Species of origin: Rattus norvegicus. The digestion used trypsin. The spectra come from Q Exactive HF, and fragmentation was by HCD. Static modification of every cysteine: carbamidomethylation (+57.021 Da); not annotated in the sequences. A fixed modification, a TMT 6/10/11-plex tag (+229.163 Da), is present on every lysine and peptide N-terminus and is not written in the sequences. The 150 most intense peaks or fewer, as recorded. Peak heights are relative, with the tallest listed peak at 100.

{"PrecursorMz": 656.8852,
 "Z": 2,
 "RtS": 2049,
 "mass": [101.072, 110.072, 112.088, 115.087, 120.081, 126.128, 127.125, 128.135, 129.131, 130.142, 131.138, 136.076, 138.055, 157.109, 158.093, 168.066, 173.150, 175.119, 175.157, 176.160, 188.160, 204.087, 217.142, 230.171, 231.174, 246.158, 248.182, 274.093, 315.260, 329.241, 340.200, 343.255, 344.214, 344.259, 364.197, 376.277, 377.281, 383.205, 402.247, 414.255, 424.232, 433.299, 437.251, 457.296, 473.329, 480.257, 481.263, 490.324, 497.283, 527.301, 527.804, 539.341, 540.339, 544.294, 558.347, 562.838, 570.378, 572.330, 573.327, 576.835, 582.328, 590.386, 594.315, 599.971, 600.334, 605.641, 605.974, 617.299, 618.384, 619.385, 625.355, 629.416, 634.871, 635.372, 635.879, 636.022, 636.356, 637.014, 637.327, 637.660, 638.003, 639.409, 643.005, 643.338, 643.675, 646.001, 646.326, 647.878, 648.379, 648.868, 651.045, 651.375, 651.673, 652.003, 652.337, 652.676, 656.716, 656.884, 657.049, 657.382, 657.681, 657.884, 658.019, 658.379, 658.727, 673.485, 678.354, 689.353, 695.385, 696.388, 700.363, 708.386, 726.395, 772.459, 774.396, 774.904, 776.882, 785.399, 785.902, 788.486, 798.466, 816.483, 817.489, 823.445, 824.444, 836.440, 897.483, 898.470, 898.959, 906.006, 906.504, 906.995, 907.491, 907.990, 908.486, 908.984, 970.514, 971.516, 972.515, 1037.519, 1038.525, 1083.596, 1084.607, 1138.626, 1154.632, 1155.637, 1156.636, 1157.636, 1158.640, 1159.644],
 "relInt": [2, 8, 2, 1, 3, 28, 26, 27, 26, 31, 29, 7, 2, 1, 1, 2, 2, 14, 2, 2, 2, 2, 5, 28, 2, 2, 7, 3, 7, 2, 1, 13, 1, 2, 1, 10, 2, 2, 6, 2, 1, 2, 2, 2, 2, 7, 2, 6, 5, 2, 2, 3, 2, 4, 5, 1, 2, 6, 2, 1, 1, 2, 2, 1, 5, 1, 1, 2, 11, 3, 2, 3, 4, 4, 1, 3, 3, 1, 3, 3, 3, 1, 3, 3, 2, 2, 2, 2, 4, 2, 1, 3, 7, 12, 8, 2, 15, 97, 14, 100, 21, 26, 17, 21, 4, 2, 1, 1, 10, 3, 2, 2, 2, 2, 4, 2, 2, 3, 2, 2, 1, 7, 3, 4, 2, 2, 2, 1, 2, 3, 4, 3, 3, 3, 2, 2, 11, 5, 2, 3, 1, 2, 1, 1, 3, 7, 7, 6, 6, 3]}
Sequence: IFQPTPPGAR - 99%
Elemental formula: C58[13C]4H98N15[15N]O15 | Precursor error: +4.3 ppm | Matched intensity: 59% | Backbone bonds with an ion: 6 of 9 | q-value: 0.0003 | From protein: Pre-mRNA-splicing factor ATP-dependent RNA helicase DHX16 (Dhx16, A0A9K3Y7B8) | Residues: 662-671 | Species: Rattus norvegicus | Neutral mass: 1311.756 Da | Order not shown by the fragments: P4-T5, P6-G8
Ions assigned:
y1 175.119
y2 246.158
y5 497.283
y7 695.385
y8 823.445
y9 970.514
b1 343.255
b2 490.324
b3 618.384
b5 816.483
y1-H2O 157.109
y1-NH3 158.093
y4-NH3 383.205
y5-NH3 480.257
y7-NH3 678.354
b5-H2O 798.466
a1 315.260
a3 590.386
a5 788.486
parent-H2O++ 647.878
parent++ 656.884
imm(Q) 101.072
imm(R-NH3) 112.088
imm(F) 120.081
cleaved tag 230.171
reporter ion 126.128
reporter ion 127.125
reporter ion 128.135
reporter ion 129.131
reporter ion 130.142
reporter ion 131.138
cleaved tag 13C 231.174
b1 13C 344.259
y5-NH3 13C 481.263
b3 13C 619.385
parent++ 13C 657.382
parent++ 13C2 657.884
y7 13C 696.388
b5 13C 817.489
y8 13C 824.444
y9 13C 971.516
y9 13C2 972.515